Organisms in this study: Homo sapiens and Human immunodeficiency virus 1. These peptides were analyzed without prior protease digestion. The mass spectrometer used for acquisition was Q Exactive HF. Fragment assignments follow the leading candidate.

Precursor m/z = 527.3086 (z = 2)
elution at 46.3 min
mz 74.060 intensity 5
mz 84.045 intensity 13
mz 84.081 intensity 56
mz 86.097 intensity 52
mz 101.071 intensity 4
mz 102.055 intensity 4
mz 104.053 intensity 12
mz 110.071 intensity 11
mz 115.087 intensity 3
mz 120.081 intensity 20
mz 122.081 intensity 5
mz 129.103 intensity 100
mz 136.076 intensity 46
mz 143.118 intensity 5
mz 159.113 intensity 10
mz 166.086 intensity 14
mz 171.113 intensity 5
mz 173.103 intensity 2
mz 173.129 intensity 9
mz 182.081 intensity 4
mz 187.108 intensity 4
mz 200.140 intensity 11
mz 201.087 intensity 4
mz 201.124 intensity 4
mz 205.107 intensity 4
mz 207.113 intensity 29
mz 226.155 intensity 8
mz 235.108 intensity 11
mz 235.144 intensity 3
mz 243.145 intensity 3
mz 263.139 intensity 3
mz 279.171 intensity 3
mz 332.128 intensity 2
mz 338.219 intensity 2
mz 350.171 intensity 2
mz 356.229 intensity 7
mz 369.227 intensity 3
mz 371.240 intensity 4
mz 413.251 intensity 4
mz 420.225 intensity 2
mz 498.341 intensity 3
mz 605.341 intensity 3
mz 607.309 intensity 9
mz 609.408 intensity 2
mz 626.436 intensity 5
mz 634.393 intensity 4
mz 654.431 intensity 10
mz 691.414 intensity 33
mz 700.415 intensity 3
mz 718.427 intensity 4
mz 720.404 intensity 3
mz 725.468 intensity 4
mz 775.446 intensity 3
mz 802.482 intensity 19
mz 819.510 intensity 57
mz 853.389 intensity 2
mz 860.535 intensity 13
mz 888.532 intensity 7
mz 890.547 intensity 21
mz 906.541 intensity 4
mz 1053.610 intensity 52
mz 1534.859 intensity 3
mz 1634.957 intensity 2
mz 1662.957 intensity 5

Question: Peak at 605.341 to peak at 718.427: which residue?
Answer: The match is leucine or isoleucine (L/I): gap 113.086, residue mass 113.084.

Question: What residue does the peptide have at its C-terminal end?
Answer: Residue: phenylalanine (F).

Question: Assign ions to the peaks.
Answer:
y8+ 819.51
immonium K-NH3 84.08
immonium L/I 86.10
precursor+ 1053.61
immonium Y 136.08
y7+ 691.41
a2+ 207.11
y9+ 890.55
immonium F 120.08
y8-NH3+ 802.48
y1+ 166.09
a9+ 860.54
b2+ 235.11
internal-AK 200.14
internal-GGKI 356.23
b9+ 888.53
internal-IG-CO 143.12
internal-IG 171.11
internal-KGGK 371.24
b7+ 718.43
y6+ 634.39
internal-KGG 243.15
y2+ 279.17
b6+ 605.34
b8+ 775.45
b7-H2O+ 700.42
b4+ 420.23

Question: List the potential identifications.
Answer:
1. YAKGGKIGLF, 0.99